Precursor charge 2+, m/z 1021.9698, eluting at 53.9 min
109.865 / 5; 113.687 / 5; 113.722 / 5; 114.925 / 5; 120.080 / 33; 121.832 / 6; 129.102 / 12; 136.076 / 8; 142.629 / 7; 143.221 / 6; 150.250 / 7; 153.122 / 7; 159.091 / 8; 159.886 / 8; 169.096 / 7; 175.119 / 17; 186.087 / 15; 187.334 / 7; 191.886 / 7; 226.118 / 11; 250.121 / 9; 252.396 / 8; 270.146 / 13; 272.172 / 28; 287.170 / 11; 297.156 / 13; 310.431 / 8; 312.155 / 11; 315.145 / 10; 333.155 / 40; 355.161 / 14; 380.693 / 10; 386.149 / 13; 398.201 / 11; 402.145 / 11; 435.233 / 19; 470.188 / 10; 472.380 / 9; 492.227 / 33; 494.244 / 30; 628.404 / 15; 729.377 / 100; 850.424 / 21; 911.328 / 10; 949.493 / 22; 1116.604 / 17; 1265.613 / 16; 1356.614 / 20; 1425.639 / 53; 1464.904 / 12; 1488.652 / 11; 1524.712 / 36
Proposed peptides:
  NAFWVC(cam)NW(ox)VANMVYPR (confidence 0.75)
  NAFWVC(cam)NWVANM(ox)VYPR (confidence 0.20)
These differ only in where the modification sits.
Neutral mass: 2041.925 Da
Labelled peaks (first sequence): 120.080 [Imm-F]; 136.076 [Imm-Y]; 159.091 [Imm-W]; 175.119 [y1]; 186.087 [b2]; 272.172 [y2]; 315.145 [b3-18]; 333.155 [b3]; 435.233 [y3]; 850.424 [y7]; 949.493 [y8]; 1265.613 [y10]; 1425.639 [y11]; 1524.712 [y12]

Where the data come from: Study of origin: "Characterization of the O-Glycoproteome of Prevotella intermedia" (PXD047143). The specimen is from Prevotella intermedia ATCC 25611 = DSM 20706. Sample conditions: strain: ATCC 25611. The digesting enzyme was trypsin. These spectra were measured on Orbitrap Fusion Lumos.